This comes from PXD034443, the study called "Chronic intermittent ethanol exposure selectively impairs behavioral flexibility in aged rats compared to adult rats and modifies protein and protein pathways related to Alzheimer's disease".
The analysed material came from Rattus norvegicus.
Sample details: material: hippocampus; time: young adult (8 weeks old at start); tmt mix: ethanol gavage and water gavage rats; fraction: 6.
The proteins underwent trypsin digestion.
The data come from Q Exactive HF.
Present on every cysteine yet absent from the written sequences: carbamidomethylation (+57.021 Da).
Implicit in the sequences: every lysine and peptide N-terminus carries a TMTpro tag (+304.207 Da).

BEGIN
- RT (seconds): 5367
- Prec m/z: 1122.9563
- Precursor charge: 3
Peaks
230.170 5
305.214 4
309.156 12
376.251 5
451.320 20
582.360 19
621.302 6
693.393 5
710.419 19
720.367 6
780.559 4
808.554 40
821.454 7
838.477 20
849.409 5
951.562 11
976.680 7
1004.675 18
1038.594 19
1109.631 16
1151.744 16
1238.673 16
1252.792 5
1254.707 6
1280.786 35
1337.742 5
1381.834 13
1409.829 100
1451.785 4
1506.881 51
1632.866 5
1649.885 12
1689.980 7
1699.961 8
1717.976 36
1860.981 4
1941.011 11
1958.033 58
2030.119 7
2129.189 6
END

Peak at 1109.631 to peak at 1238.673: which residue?
Taking the difference yields 129.042, in agreement with glutamate (E), residue mass 129.043.

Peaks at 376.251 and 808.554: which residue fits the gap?
Here the gap is 432.303, a match for lysine (K) with a TMTpro tag with its residue mass of 432.302.

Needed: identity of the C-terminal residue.
It is lysine (K).

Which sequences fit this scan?
1. AKPVFEEPPNPTNVEASLQQMK (prob. 99%)

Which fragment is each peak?
305.21 tag ion, 309.16 PPN internal, 376.25 b1, 451.32 y1, 582.36 y2, 621.30 PPNPTN internal, 693.39 y3-NH3, 710.42 y3, 780.56 a2, 808.55 b2, 821.45 y4-NH3, 838.48 y4, 951.56 y5, 976.68 a4, 1004.68 b4, 1038.59 y6, 1109.63 y7, 1151.74 b5, 1238.67 y8, 1252.79 a6, 1280.79 b6, 1337.74 y9, 1381.83 a7, 1409.83 b7, 1451.79 y10, 1506.88 b8, 1632.87 y12-NH3, 1649.89 y12, 1689.98 a10, 1699.96 b10-H2O, 1717.98 b10, 1860.98 y14, 1941.01 y15-NH3, 1958.03 y15, 2030.12 b13, 2129.19 b14

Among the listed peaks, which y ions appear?
y1, y2, y3, y4, y5, y6, y7, y8, y9, y10, y12, y14 and y15.

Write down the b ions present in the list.
b1, b2, b4, b5, b6, b7, b8, b10, b13 and b14.

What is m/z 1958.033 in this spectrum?
At m/z 1958.033: y15, corresponding to the last 15 residues (PPNPTNVEASLQQMK), charge 1+.